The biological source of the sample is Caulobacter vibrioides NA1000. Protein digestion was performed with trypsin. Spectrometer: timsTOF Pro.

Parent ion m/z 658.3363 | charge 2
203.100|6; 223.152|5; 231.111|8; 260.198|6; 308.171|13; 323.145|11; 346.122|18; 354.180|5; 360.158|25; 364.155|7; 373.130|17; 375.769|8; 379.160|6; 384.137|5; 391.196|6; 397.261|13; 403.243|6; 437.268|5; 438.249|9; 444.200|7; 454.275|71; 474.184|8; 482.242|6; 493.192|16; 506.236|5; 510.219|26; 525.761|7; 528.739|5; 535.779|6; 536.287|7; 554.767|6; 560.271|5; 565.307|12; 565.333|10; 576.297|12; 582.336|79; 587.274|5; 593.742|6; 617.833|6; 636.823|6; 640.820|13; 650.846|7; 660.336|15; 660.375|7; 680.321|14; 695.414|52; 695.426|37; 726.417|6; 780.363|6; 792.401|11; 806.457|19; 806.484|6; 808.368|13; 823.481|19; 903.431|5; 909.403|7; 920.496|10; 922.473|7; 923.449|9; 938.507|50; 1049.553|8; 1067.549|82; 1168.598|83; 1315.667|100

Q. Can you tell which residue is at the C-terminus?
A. K = lysine.

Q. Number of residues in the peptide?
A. The peptide is 11 residues long.

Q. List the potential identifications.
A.
- FTEDQLQGHIK, firm, 99%

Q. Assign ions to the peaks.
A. b2-H2O = 231.111; y2 = 260.198; internal GHI = 308.171; internal QGH = 323.145; internal TED = 346.122; b3-H2O = 360.158; y3 = 397.261; y4 = 454.275; internal TEDQ = 474.184; b4 = 493.192; y9-NH3 2+ = 525.761; b9 2+ = 528.739; y5-NH3 = 565.307; y10-NH3 2+ = 576.297; y5 = 582.336; y6 = 695.414; y7-NH3 = 806.457; y7 = 823.481; y8-H2O = 920.496; y8 = 938.507; y9-H2O = 1049.553; y9 = 1067.549; y10 = 1168.598; precursor = 1315.667

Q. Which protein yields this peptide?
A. Penicillin acylase (CCNA_01077, A0A0H3C741), residues 682 to 692.